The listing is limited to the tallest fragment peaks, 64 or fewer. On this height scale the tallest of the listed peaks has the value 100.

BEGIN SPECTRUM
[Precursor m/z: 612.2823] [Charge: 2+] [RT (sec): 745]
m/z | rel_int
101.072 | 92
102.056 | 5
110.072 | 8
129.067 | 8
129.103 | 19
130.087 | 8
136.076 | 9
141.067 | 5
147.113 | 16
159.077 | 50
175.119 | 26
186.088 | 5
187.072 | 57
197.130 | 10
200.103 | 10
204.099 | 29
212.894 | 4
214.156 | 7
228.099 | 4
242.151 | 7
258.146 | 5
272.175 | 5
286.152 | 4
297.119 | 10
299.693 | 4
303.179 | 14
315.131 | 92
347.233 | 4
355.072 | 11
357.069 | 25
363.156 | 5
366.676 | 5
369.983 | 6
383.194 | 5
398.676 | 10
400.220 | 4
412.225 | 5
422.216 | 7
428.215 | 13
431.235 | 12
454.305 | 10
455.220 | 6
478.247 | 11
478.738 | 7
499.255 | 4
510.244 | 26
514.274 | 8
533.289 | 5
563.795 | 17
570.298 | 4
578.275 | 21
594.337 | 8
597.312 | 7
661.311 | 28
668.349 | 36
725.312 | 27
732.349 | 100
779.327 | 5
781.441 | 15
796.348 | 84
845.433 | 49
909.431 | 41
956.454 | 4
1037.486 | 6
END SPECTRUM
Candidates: {"DAQIAM[Oxidation]M[Oxidation]QQR": 0.99}
Molecular formula: C47H82N16O18S2; Precursor mass error: +5.4 ppm; Intensity explained: 69%; Bond coverage: 8 of 9; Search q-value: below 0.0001; Source protein: Nuclear mitotic apparatus protein 1 (NUMA1, Q14980); Taxon: Homo sapiens; Precursor neutral mass: 1222.550 Da; Order not fixed by the main ion series: D1-A2
Identified fragments:
| m/z | ion |
|---|---|
| 101.072 | Imm-Q |
| 159.077 | a2 |
| 175.119 | y1 |
| 187.072 | b2 |
| 200.103 | internal-AQ |
| 214.156 | internal-QI-CO |
| 242.151 | internal-QI |
| 286.152 | y2-NH3 |
| 297.119 | b3-H2O |
| 303.179 | y2 |
| 315.131 | b3 |
| 363.156 | y5^2 |
| 366.676 | y6-CH4SO^2 |
| 398.676 | y6^2 |
| 400.220 | a4 |
| 428.215 | b4 |
| 431.235 | y3 |
| 455.220 | y7^2 |
| 499.255 | b5 |
| 514.274 | y4-CH4SO |
| 578.275 | y4 |
| 661.311 | y5-CH4SO |
| 725.312 | y5 |
| 732.349 | y6-CH4SO |
| 779.327 | y6-NH3 |
| 796.348 | y6 |
| 845.433 | y7-CH4SO |
| 909.431 | y7 |
| 1037.486 | y8 |

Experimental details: This one is from Homo sapiens. Sample details: strain: U-2 OS; material: cells. Protein cleavage by trypsin. Instrument used: Q Exactive HF. Fragmentation used: HCD.